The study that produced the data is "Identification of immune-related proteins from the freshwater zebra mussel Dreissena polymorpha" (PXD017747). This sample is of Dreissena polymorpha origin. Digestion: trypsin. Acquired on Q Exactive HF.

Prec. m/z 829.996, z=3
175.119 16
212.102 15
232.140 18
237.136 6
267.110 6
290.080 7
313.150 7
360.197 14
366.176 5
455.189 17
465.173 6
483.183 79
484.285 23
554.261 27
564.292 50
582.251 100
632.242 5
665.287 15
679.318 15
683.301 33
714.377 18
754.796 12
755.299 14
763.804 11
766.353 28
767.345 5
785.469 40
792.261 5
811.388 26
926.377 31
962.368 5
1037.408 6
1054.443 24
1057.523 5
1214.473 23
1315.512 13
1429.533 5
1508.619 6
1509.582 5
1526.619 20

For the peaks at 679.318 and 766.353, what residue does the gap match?
Between the peaks lies a gap of 87.035, matching serine (S), for which the residue mass is 87.032.

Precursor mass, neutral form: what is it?
(m/z − 1.00728) × 3 = 2486.966 Da.

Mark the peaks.
175.119 y1 +R
232.140 y2 +G
360.197 y3 +Q
564.292 y5 +GF
679.318 y6 +D
766.353 y7 +S
926.377 y8 +C[Carbamidomethyl]
1054.443 y9 +Q
1214.473 y10 +C[Carbamidomethyl]
1315.512 y11 +T
1429.533 y12 +N
1526.619 y13 +P
763.804 y13^2+
290.080 b2 +C[Carbamidomethyl]E
632.242 b6
792.261 b7 +C[Carbamidomethyl]
962.368 b9 +VA
1037.408 y9-17
1508.619 y13-18
1509.582 y13-17
754.796 y13-18^2+
755.299 y13-17^2+
212.102 int PN
313.150 int PNT

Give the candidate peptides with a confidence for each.
* C[Carbamidomethyl]EN[Deamidated]GGLC[Carbamidomethyl]VAPNTC[Carbamidomethyl]QC[Carbamidomethyl]SDGFQGR 95%